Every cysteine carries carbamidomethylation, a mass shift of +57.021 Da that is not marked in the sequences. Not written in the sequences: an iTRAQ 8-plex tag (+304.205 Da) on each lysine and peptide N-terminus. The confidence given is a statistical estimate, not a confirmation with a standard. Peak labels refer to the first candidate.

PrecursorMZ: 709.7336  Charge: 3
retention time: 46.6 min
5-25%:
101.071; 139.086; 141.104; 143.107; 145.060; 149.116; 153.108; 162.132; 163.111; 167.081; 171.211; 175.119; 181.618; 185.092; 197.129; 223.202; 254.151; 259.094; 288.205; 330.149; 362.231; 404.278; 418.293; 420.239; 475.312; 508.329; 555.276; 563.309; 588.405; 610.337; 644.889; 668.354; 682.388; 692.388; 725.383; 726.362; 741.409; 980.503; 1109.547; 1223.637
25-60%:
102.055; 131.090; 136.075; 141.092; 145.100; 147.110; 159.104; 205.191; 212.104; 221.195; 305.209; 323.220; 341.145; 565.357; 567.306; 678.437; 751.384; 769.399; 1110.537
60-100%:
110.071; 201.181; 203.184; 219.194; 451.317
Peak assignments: 451.317 y1 +K, 565.357 y2 +N, 678.437 y3 +L, 567.306 b2 +FD, 668.354 b3 +T, 769.399 b4 +T, 980.503 b6 +PN, 1109.547 b7 +E, 751.384 b4-H2O, 741.409 a4, 341.145 PNE internal, 101.071 Q immonium, 102.055 E immonium, 305.209 intact tag
Peptide matches: {"FDTTPNELVQLNK": 0.98}
Mods: only the fixed ones; Intensity explained: 29%; Bond coverage: 8 of 12

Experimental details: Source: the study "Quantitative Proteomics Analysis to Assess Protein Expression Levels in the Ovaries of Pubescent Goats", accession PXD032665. Organism(s): Capra hircus. Digestion enzyme: trypsin. The instrument used was Q Exactive HF.